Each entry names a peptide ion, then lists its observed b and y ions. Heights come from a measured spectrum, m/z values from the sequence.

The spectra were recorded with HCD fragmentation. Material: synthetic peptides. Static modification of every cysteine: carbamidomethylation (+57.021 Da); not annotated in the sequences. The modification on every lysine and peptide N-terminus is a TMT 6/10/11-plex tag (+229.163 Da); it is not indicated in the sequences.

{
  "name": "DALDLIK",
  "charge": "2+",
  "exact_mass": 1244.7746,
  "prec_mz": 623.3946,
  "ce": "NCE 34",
  "peaks": [[345.197,410,"b1+"],[376.276,610,"y1+"],[416.234,270,"b2+"],[489.360,230,"y2+"],[529.318,240,"b3+"],[602.444,760,"y3+"],[644.345,1000,"b4+"],[717.471,210,"y4+"],[757.429,270,"b5+"],[830.555,110,"y5+"],[870.513,210,"b6+"],[901.592,160,"y6+"]]
}

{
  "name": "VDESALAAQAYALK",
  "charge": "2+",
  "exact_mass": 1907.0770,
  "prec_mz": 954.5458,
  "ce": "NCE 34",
  "peaks": [[329.239,380,"b1+"],[376.276,1000,"y1+"],[444.266,830,"b2+"],[489.360,600,"y2+"],[560.397,550,"y3+"],[573.308,400,"b3+"],[660.340,410,"b4+"],[723.460,440,"y4+"],[731.377,750,"b5+"],[794.497,430,"y5+"],[844.461,740,"b6+"],[915.498,620,"b7+"],[922.556,260,"y6+"],[986.536,390,"b8+"],[993.593,370,"y7+"],[1064.630,360,"y8+"],[1114.594,280,"b9+"],[1177.714,150,"y9+"],[1185.631,220,"b10+"],[1248.751,70,"y10+"],[1335.783,60,"y11+"],[1348.695,120,"b11+"],[1419.732,80,"b12+"],[1464.826,80,"y12+"],[1579.853,50,"y13+"]]
}

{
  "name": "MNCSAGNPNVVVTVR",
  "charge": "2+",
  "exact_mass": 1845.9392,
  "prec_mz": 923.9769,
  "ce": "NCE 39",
  "peaks": [[175.119,780,"y1+"],[274.187,140,"y2+"],[361.211,510,"b1+"],[375.235,190,"y3+"],[474.303,140,"y4+"],[475.254,370,"b2+"],[573.372,170,"y5+"],[635.284,250,"b3+"],[672.440,120,"y6+"],[722.316,300,"b4+"],[786.483,40,"y7+"],[793.353,300,"b5+"],[850.375,310,"b6+"],[883.536,510,"y8+"],[964.418,1000,"b7+"],[997.579,70,"y9+"],[1054.600,190,"y10+"],[1125.637,140,"y11+"],[1175.514,150,"b9+"],[1212.670,150,"y12+"],[1274.582,60,"b10+"],[1372.700,90,"y13+"],[1373.650,70,"b11+"],[1486.743,120,"y14+"]]
}

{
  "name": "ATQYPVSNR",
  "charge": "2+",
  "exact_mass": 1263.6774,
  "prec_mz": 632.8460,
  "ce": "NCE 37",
  "peaks": [[175.119,370,"y1+"],[289.162,60,"y2+"],[301.207,240,"b1+"],[376.194,80,"y3+"],[402.255,150,"b2+"],[475.262,20,"y4+"],[530.314,680,"b3+"],[572.315,360,"y5+"],[693.377,1000,"b4+"],[735.378,200,"y6+"],[790.430,70,"b5+"],[863.437,160,"y7+"],[889.498,240,"b6+"],[964.485,380,"y8+"],[976.530,90,"b7+"]]
}

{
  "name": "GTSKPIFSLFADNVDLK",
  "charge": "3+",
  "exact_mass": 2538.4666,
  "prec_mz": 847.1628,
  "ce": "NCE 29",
  "peaks": [[287.192,30,"b1+"],[376.276,480,"y1+"],[388.239,40,"b2+"],[416.768,270,"b4++"],[465.295,10,"b5++"],[475.271,30,"b3+"],[489.360,960,"y2+"],[521.837,360,"b6++"],[575.819,20,"y8++"],[595.371,530,"b7++"],[604.387,720,"y3+"],[638.887,740,"b8++"],[695.429,1000,"b9++"],[703.455,230,"y4+"],[768.963,820,"b10++"],[804.482,540,"b11++"],[817.498,550,"y5+"],[832.529,170,"b4+"],[861.995,990,"b12++"],[919.017,490,"b13++"],[932.525,530,"y6+"],[968.551,380,"b14++"],[1003.562,570,"y7+"],[1026.064,740,"b15++"],[1033.109,20,"y14++"],[1042.666,60,"b6+"],[1082.606,120,"b16++"],[1127.148,30,"y16++"],[1150.631,500,"y8+"],[1189.734,60,"b7+"],[1263.715,120,"y9+"],[1276.767,70,"b8+"],[1350.747,150,"y10+"],[1389.851,80,"b9+"],[1497.815,120,"y11+"],[1536.919,40,"b10+"],[1607.956,20,"b11+"],[1707.952,80,"y13+"],[1722.983,20,"b12+"]]
}

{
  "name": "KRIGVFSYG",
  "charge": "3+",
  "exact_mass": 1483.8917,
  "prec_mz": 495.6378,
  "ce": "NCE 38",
  "peaks": [[239.103,500,"y2+"],[294.218,10,"b1++"],[326.135,30,"y3+"],[372.268,80,"b2++"],[428.810,20,"b3++"],[457.321,130,"b4++"],[506.855,470,"b5++"],[580.389,720,"b6++"],[623.905,1000,"b7++"],[705.437,20,"b8++"],[1012.703,10,"b5+"]]
}

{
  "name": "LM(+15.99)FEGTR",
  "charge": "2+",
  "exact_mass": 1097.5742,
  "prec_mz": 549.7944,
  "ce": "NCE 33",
  "peaks": [[175.119,660,"y1+"],[276.167,30,"y2+"],[333.188,1000,"y3+"],[343.254,360,"b1+"],[462.231,40,"y4+"],[490.290,150,"b2+"],[609.299,100,"y5+"],[637.358,100,"b3+"],[756.334,70,"y6+"],[766.401,290,"b4+"],[823.422,90,"b5+"],[924.470,90,"b6+"]]
}

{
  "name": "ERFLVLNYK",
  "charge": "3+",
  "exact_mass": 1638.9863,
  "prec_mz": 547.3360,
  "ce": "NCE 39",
  "peaks": [[258.161,659,"b2++"],[327.195,44,"y3++"],[331.695,275,"b3++"],[359.213,132,"b1+"],[376.276,1000,"y1+"],[388.237,308,"b4++"],[437.771,330,"b5++"],[494.313,209,"b6++"],[515.314,121,"b2+"],[539.339,703,"y2+"],[551.335,319,"b7++"],[632.866,77,"b8++"],[641.398,77,"y8++"],[653.382,824,"y3+"],[662.382,55,"b3+"],[766.466,483,"y4+"],[775.466,264,"b4+"],[865.534,143,"y5+"],[874.535,264,"b5+"],[987.619,143,"b6+"],[1101.662,275,"b7+"],[1264.725,66,"b8+"]]
}

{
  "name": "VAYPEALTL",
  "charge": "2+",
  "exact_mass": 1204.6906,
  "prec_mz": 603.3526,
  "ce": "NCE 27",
  "peaks": [[132.102,40,"y1+"],[233.150,680,"y2+"],[329.239,30,"b1+"],[346.234,40,"y3+"],[400.276,50,"b2+"],[563.339,420,"b3+"],[643.366,10,"y6+"],[789.434,430,"b5+"],[860.472,1000,"b6+"],[973.556,500,"b7+"]]
}

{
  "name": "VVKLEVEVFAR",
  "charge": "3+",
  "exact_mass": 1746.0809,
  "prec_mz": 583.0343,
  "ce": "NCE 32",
  "peaks": [[175.119,480,"y1+"],[246.156,30,"y2+"],[329.239,170,"b1+"],[393.224,50,"y3+"],[393.286,110,"b3++"],[428.307,50,"b2+"],[449.828,80,"b4++"],[492.293,270,"y4+"],[514.349,540,"b5++"],[563.884,160,"b6++"],[621.336,60,"y5+"],[628.405,1000,"b7++"],[660.398,140,"y9++"],[677.939,540,"b8++"],[709.932,400,"y10++"],[720.404,230,"y6+"],[751.473,540,"b9++"],[786.992,440,"b10++"],[849.446,90,"y7+"],[962.531,110,"y8+"]]
}